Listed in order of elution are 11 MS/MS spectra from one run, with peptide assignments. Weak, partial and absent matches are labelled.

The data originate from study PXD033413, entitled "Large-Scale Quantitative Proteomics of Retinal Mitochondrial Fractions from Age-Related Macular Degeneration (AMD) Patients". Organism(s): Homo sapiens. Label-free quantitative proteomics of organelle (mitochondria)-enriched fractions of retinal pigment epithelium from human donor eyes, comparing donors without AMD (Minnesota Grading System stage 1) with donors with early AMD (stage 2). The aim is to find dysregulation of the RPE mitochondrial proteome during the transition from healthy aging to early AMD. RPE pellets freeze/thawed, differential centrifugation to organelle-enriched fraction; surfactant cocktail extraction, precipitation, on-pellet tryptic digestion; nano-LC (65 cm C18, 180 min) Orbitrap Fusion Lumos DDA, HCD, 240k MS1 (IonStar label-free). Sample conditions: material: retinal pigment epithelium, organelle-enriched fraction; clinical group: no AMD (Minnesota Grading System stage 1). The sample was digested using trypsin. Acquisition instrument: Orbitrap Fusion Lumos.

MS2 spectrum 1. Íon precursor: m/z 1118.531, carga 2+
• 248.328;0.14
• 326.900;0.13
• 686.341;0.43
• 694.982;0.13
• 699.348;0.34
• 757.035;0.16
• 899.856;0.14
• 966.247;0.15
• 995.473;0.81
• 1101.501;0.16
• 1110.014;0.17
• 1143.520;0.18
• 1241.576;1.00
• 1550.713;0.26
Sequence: RASLEEPPDGPSAGQATGPGEGR
ID confidence: tentative
Observed mass: 2235.047 Da
Ions assigned:
• 248.328;0.14 (unassigned)
• 326.900;0.13 (unassigned)
• 686.341;0.43 (b(6))
• 694.982;0.13 (unassigned)
• 699.348;0.34 (unassigned)
• 757.035;0.16 (unassigned)
• 899.856;0.14 (unassigned)
• 966.247;0.15 (unassigned)
• 995.473;0.81 (b(9))
• 1101.501;0.16 (unassigned)
• 1110.014;0.17 (p-NH3(2+))
• 1143.520;0.18 (unassigned)
• 1241.576;1.00 (y(14))
• 1550.713;0.26 (y(17))

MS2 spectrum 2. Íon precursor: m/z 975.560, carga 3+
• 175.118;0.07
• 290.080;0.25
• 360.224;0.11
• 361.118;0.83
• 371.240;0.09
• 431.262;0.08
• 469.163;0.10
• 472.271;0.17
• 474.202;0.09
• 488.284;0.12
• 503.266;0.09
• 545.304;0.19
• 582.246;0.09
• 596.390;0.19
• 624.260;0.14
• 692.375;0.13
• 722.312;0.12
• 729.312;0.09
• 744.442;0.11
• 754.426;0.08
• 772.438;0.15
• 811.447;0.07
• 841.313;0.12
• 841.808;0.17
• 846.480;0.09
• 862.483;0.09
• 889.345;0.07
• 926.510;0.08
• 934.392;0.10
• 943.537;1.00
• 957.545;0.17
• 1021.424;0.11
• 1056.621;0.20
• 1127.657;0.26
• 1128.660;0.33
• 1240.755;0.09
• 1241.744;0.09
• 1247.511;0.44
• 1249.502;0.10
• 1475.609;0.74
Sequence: RLLAVYALPSWGRAELALSLLQETPR isolated at M+1
ID confidence: tentative
Observed mass: 2923.658 Da (M+1 peak)
Ions assigned:
• 175.118;0.07 (unassigned)
• 290.080;0.25 (unassigned)
• 360.224;0.11 (unassigned)
• 361.118;0.83 (unassigned)
• 371.240;0.09 (unassigned)
• 431.262;0.08 (unassigned)
• 469.163;0.10 (unassigned)
• 472.271;0.17 (y(8)(2+))
• 474.202;0.09 (unassigned)
• 488.284;0.12 (unassigned)
• 503.266;0.09 (unassigned)
• 545.304;0.19 (unassigned)
• 582.246;0.09 (unassigned)
• 596.390;0.19 (unassigned)
• 624.260;0.14 (unassigned)
• 692.375;0.13 (unassigned)
• 722.312;0.12 (unassigned)
• 729.312;0.09 (unassigned)
• 744.442;0.11 (unassigned)
• 754.426;0.08 (unassigned)
• 772.438;0.15 (unassigned)
• 811.447;0.07 (unassigned)
• 841.313;0.12 (unassigned)
• 841.808;0.17 (unassigned)
• 846.480;0.09 (unassigned)
• 862.483;0.09 (unassigned)
• 889.345;0.07 (unassigned)
• 926.510;0.08 (y(8)-NH3)
• 934.392;0.10 (unassigned)
• 943.537;1.00 (y(8))
• 957.545;0.17 (unassigned)
• 1021.424;0.11 (unassigned)
• 1056.621;0.20 (y(9))
• 1127.657;0.26 (y(10))
• 1128.660;0.33 (y(10) M+1)
• 1240.755;0.09 (y(11))
• 1241.744;0.09 (unassigned)
• 1247.511;0.44 (unassigned)
• 1249.502;0.10 (unassigned)
• 1475.609;0.74 (unassigned)

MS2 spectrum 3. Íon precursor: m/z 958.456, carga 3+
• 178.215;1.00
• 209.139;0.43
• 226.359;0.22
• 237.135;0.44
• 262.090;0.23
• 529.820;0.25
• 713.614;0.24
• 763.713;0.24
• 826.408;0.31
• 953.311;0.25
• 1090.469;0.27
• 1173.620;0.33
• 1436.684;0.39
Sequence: no reliable match
Observed mass: 2872.346 Da

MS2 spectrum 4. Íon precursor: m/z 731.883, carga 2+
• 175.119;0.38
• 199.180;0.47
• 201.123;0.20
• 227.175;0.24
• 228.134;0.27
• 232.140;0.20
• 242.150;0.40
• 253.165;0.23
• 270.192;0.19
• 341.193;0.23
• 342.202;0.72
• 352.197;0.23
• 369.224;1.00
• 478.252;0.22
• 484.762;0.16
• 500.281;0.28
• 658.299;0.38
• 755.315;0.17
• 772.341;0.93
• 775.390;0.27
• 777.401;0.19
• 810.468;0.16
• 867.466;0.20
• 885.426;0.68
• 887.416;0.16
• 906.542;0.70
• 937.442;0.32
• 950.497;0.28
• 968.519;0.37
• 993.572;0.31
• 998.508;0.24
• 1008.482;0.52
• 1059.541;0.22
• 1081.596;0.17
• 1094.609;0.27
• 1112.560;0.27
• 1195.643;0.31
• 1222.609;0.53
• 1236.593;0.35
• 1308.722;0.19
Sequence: LLDIAC[+57.0215]WIHH[+57.0215]K
ID confidence: leaning
Observed mass: 1461.751 Da
Ions assigned:
• 175.119;0.38 (unassigned)
• 199.180;0.47 (a(2))
• 201.123;0.20 (unassigned)
• 227.175;0.24 (b(2))
• 228.134;0.27 (unassigned)
• 232.140;0.20 (unassigned)
• 242.150;0.40 (unassigned)
• 253.165;0.23 (unassigned)
• 270.192;0.19 (unassigned)
• 341.193;0.23 (y(2))
• 342.202;0.72 (b(3))
• 352.197;0.23 (unassigned)
• 369.224;1.00 (unassigned)
• 478.252;0.22 (y(3))
• 484.762;0.16 (unassigned)
• 500.281;0.28 (unassigned)
• 658.299;0.38 (unassigned)
• 755.315;0.17 (unassigned)
• 772.341;0.93 (unassigned)
• 775.390;0.27 (unassigned)
• 777.401;0.19 (unassigned)
• 810.468;0.16 (unassigned)
• 867.466;0.20 (unassigned)
• 885.426;0.68 (unassigned)
• 887.416;0.16 (unassigned)
• 906.542;0.70 (unassigned)
• 937.442;0.32 (y(6))
• 950.497;0.28 (unassigned)
• 968.519;0.37 (unassigned)
• 993.572;0.31 (unassigned)
• 998.508;0.24 (unassigned)
• 1008.482;0.52 (y(7))
• 1059.541;0.22 (unassigned)
• 1081.596;0.17 (unassigned)
• 1094.609;0.27 (unassigned)
• 1112.560;0.27 (unassigned)
• 1195.643;0.31 (unassigned)
• 1222.609;0.53 (unassigned)
• 1236.593;0.35 (y(9))
• 1308.722;0.19 (unassigned)

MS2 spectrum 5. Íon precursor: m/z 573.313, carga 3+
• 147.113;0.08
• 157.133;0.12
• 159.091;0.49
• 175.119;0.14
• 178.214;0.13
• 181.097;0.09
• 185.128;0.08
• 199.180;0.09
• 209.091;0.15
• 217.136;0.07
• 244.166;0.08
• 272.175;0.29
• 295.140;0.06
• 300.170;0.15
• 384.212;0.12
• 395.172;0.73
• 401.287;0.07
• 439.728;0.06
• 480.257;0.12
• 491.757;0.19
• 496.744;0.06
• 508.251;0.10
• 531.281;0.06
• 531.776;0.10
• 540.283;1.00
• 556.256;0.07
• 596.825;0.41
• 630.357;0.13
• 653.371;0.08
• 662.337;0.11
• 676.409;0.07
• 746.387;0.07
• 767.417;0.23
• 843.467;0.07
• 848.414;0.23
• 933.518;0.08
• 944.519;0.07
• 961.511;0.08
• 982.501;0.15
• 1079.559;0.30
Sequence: KPMPGKPNTQNPPRR
ID confidence: tentative
Observed mass: 1716.917 Da
Ions assigned:
• 147.113;0.08 (unassigned)
• 157.133;0.12 (unassigned)
• 159.091;0.49 (unassigned)
• 175.119;0.14 (y(1))
• 178.214;0.13 (unassigned)
• 181.097;0.09 (unassigned)
• 185.128;0.08 (unassigned)
• 199.180;0.09 (unassigned)
• 209.091;0.15 (unassigned)
• 217.136;0.07 (unassigned)
• 244.166;0.08 (unassigned)
• 272.175;0.29 (unassigned)
• 295.140;0.06 (unassigned)
• 300.170;0.15 (unassigned)
• 384.212;0.12 (y(6)(2+))
• 395.172;0.73 (unassigned)
• 401.287;0.07 (unassigned)
• 439.728;0.06 (unassigned)
• 480.257;0.12 (unassigned)
• 491.757;0.19 (y(8)(2+))
• 496.744;0.06 (unassigned)
• 508.251;0.10 (unassigned)
• 531.281;0.06 (b(10)-H2O(2+))
• 531.776;0.10 (b(10)-NH3(2+))
• 540.283;1.00 (b(10)(2+))
• 556.256;0.07 (unassigned)
• 596.825;0.41 (unassigned)
• 630.357;0.13 (unassigned)
• 653.371;0.08 (unassigned)
• 662.337;0.11 (unassigned)
• 676.409;0.07 (unassigned)
• 746.387;0.07 (unassigned)
• 767.417;0.23 (y(6))
• 843.467;0.07 (unassigned)
• 848.414;0.23 (unassigned)
• 933.518;0.08 (unassigned)
• 944.519;0.07 (unassigned)
• 961.511;0.08 (unassigned)
• 982.501;0.15 (y(8))
• 1079.559;0.30 (b(10))

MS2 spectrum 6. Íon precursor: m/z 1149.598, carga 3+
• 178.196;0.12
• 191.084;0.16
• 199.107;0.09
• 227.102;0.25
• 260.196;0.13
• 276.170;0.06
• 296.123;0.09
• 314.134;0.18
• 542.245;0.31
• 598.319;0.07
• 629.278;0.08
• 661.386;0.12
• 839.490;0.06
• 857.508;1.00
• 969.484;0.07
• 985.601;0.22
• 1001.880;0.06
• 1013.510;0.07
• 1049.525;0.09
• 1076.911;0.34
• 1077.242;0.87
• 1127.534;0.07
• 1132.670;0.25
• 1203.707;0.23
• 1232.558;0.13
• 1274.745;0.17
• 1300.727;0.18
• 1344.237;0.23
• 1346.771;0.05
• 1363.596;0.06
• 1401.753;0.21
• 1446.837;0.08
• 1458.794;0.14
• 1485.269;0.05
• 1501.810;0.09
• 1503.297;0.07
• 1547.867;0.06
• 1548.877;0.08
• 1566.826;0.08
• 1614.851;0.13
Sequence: no confident match
Observed mass: 3445.772 Da

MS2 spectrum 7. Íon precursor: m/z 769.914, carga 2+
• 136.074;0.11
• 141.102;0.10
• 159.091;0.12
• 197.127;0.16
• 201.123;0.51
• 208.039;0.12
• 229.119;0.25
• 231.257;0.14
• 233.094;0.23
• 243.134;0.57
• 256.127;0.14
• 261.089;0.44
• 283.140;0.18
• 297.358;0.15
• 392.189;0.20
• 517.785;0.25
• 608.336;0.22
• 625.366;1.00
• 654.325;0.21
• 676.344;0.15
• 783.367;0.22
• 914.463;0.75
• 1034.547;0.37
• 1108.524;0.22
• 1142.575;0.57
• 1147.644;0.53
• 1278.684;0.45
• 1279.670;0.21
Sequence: KPSALQPPNTLMEL
ID confidence: fairly confident
Calculated mass: 1537.8174 Da
Observed mass: 1537.813 Da
Ions assigned:
• 136.074;0.11 (unassigned)
• 141.102;0.10 (unassigned)
• 159.091;0.12 (unassigned)
• 197.127;0.16 (unassigned)
• 201.123;0.51 (unassigned)
• 208.039;0.12 (unassigned)
• 229.119;0.25 (unassigned)
• 231.257;0.14 (unassigned)
• 233.094;0.23 (int. ME-CO)
• 243.134;0.57 (y(2)-H2O)
• 256.127;0.14 (int. PSA)
• 261.089;0.44 (int. ME)
• 283.140;0.18 (unassigned)
• 297.358;0.15 (unassigned)
• 392.189;0.20 (unassigned)
• 517.785;0.25 (b(10)(2+))
• 608.336;0.22 (b(6)-NH3)
• 625.366;1.00 (b(6))
• 654.325;0.21 (int. PPNTLM)
• 676.344;0.15 (unassigned)
• 783.367;0.22 (unassigned)
• 914.463;0.75 (y(8))
• 1034.547;0.37 (unassigned)
• 1108.524;0.22 (unassigned)
• 1142.575;0.57 (unassigned)
• 1147.644;0.53 (b(11))
• 1278.684;0.45 (b(12))
• 1279.670;0.21 (unassigned)

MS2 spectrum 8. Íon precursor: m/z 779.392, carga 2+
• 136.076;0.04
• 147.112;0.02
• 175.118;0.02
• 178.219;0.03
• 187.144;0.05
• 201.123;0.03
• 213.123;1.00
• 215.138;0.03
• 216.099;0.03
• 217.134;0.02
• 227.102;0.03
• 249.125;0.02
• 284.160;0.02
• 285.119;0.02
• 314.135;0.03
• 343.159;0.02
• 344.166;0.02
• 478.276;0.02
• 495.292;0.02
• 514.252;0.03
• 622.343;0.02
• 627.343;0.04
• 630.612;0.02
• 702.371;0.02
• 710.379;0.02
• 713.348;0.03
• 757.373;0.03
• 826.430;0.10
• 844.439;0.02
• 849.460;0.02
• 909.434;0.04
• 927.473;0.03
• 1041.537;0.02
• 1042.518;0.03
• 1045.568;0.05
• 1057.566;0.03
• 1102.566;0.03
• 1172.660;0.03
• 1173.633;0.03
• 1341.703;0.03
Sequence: GAAPESSLITFEAAPP
ID confidence: fairly confident
Calculated mass: 1556.7722 Da
Observed mass: 1556.769 Da
Ions assigned:
• 136.076;0.04 (unassigned)
• 147.112;0.02 (unassigned)
• 175.118;0.02 (unassigned)
• 178.219;0.03 (unassigned)
• 187.144;0.05 (int. IT-CO)
• 201.123;0.03 (int. SL)
• 213.123;1.00 (y(2))
• 215.138;0.03 (int. IT)
• 216.099;0.03 (unassigned)
• 217.134;0.02 (unassigned)
• 227.102;0.03 (int. PE)
• 249.125;0.02 (int. TF)
• 284.160;0.02 (y(3))
• 285.119;0.02 (unassigned)
• 314.135;0.03 (int. PES)
• 343.159;0.02 (unassigned)
• 344.166;0.02 (unassigned)
• 478.276;0.02 (unassigned)
• 495.292;0.02 (unassigned)
• 514.252;0.03 (int. PESSL)
• 622.343;0.02 (unassigned)
• 627.343;0.04 (unassigned)
• 630.612;0.02 (unassigned)
• 702.371;0.02 (unassigned)
• 710.379;0.02 (unassigned)
• 713.348;0.03 (b(8))
• 757.373;0.03 (unassigned)
• 826.430;0.10 (b(9))
• 844.439;0.02 (unassigned)
• 849.460;0.02 (unassigned)
• 909.434;0.04 (unassigned)
• 927.473;0.03 (b(10))
• 1041.537;0.02 (unassigned)
• 1042.518;0.03 (unassigned)
• 1045.568;0.05 (y(10))
• 1057.566;0.03 (unassigned)
• 1102.566;0.03 (unassigned)
• 1172.660;0.03 (unassigned)
• 1173.633;0.03 (unassigned)
• 1341.703;0.03 (unassigned)

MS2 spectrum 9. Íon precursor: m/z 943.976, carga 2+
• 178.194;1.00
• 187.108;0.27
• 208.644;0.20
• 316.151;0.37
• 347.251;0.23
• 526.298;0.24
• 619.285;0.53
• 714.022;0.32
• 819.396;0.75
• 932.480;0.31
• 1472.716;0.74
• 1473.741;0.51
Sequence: VSIDPESNIISIWNN[+0.9840]GK
ID confidence: leaning
Other possibilities: VSIDPESNIISIWN[+0.9840]NGK [doubtful]
Observed mass: 1885.937 Da
Ions assigned for the leading candidate:
• 178.194;1.00 (unassigned)
• 187.108;0.27 (b(2))
• 208.644;0.20 (unassigned)
• 316.151;0.37 (int. SID)
• 347.251;0.23 (unassigned)
• 526.298;0.24 (unassigned)
• 619.285;0.53 (y(5))
• 714.022;0.32 (unassigned)
• 819.396;0.75 (y(7))
• 932.480;0.31 (y(8))
• 1472.716;0.74 (y(13))
• 1473.741;0.51 (unassigned)

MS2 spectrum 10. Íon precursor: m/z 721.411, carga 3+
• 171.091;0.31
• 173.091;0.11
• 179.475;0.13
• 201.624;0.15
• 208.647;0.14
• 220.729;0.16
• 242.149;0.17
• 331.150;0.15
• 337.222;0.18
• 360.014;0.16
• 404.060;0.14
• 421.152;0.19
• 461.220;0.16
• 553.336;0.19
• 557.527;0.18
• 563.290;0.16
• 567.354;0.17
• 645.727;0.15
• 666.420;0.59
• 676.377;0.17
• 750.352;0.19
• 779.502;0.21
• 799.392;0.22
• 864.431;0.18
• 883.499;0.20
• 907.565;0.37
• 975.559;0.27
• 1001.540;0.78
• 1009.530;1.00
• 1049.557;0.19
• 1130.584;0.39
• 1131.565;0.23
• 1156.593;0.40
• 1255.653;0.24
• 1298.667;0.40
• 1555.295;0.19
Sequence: LLT[-18.0106]SGIVIQVFPLHDSEALK
ID confidence: doubtful
Other possibilities: LLTS[-18.0106]GIVIQVFPLHDSEALK [doubtful]
Observed mass: 2161.211 Da
Ions assigned for the leading candidate:
• 171.091;0.31 (unassigned)
• 173.091;0.11 (unassigned)
• 179.475;0.13 (unassigned)
• 201.624;0.15 (unassigned)
• 208.647;0.14 (unassigned)
• 220.729;0.16 (unassigned)
• 242.149;0.17 (unassigned)
• 331.150;0.15 (unassigned)
• 337.222;0.18 (unassigned)
• 360.014;0.16 (unassigned)
• 404.060;0.14 (unassigned)
• 421.152;0.19 (unassigned)
• 461.220;0.16 (unassigned)
• 553.336;0.19 (unassigned)
• 557.527;0.18 (unassigned)
• 563.290;0.16 (unassigned)
• 567.354;0.17 (b(6))
• 645.727;0.15 (unassigned)
• 666.420;0.59 (b(7))
• 676.377;0.17 (unassigned)
• 750.352;0.19 (unassigned)
• 779.502;0.21 (b(8))
• 799.392;0.22 (y(7))
• 864.431;0.18 (unassigned)
• 883.499;0.20 (y(16)(2+))
• 907.565;0.37 (b(9))
• 975.559;0.27 (unassigned)
• 1001.540;0.78 (unassigned)
• 1009.530;1.00 (y(9))
• 1049.557;0.19 (unassigned)
• 1130.584;0.39 (unassigned)
• 1131.565;0.23 (unassigned)
• 1156.593;0.40 (y(10))
• 1255.653;0.24 (y(11))
• 1298.667;0.40 (unassigned)
• 1555.295;0.19 (unassigned)

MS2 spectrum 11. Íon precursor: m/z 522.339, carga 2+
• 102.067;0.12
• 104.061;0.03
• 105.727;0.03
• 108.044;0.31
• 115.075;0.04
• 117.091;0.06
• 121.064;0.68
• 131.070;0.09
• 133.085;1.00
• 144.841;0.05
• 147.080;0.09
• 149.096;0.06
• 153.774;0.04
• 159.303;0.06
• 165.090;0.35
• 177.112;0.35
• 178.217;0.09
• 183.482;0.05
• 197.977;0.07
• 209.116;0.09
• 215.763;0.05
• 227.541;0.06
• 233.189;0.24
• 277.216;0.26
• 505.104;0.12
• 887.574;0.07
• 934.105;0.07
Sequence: RIIPYLLR
ID confidence: tentative
Observed mass: 1042.663 Da
Ions assigned:
• 102.067;0.12 (unassigned)
• 104.061;0.03 (unassigned)
• 105.727;0.03 (unassigned)
• 108.044;0.31 (unassigned)
• 115.075;0.04 (unassigned)
• 117.091;0.06 (unassigned)
• 121.064;0.68 (unassigned)
• 131.070;0.09 (unassigned)
• 133.085;1.00 (unassigned)
• 144.841;0.05 (unassigned)
• 147.080;0.09 (unassigned)
• 149.096;0.06 (unassigned)
• 153.774;0.04 (unassigned)
• 159.303;0.06 (unassigned)
• 165.090;0.35 (unassigned)
• 177.112;0.35 (unassigned)
• 178.217;0.09 (unassigned)
• 183.482;0.05 (unassigned)
• 197.977;0.07 (unassigned)
• 209.116;0.09 (unassigned)
• 215.763;0.05 (unassigned)
• 227.541;0.06 (unassigned)
• 233.189;0.24 (unassigned)
• 277.216;0.26 (unassigned)
• 505.104;0.12 (unassigned)
• 887.574;0.07 (y(7))
• 934.105;0.07 (unassigned)